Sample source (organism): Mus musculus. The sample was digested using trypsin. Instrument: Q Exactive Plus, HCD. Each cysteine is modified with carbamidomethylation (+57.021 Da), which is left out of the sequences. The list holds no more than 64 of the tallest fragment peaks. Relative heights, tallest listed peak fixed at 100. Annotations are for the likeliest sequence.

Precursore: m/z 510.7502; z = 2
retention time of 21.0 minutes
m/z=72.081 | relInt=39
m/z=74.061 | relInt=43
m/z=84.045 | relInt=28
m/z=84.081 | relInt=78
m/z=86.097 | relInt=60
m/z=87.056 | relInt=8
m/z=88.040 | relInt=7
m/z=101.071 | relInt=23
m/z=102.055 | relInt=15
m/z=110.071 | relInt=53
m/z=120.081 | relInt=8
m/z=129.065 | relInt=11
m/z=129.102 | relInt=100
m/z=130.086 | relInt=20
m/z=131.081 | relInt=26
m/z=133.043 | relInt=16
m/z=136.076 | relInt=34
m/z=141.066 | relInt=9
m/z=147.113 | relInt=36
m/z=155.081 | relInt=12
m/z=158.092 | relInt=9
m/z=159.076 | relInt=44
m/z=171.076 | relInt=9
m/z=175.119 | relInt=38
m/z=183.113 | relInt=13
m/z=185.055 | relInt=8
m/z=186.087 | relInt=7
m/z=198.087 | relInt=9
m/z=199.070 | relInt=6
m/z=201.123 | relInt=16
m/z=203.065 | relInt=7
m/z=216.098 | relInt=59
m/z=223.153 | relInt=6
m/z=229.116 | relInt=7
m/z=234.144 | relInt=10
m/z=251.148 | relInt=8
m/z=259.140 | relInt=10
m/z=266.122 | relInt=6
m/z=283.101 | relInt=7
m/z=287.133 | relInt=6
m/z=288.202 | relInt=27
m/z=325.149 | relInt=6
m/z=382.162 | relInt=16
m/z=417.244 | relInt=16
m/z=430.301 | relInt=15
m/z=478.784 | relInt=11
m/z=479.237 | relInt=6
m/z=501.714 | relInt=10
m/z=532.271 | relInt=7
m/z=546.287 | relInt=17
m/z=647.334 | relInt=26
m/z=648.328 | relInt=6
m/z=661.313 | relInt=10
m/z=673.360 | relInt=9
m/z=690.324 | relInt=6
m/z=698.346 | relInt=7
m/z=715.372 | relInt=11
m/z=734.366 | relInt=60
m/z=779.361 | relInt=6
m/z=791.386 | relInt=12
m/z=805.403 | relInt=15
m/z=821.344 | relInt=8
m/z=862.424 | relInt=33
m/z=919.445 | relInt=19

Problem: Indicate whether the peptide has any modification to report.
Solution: No, there is none to report.

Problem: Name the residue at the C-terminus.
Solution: Arginine, written R.

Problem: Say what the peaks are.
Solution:
ion	m/z
y1	175.119
y2	288.202
y3	417.244
y4	546.287
y5	647.334
y6	734.366
y7	805.403
y8	862.424
y9	919.445
b2	159.076
b3	216.098
b4	287.133
y1-NH3	158.092
b2-H2O	141.066
b3-H2O	198.087
a1	74.061
a2	131.081
a4	259.140
internal-GA-CO	101.071
internal-GA	129.065
internal-GGA	186.087
immonium E-H2O	84.045
immonium L/I	86.097
immonium E	102.055

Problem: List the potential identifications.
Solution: TGGASTEELR
Chance of being right: 0.99

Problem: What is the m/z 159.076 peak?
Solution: The signal at m/z 159.076 corresponds to b2, namely the first 2 residues (TG), charge 1+.

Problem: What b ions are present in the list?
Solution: b2, b3 and b4.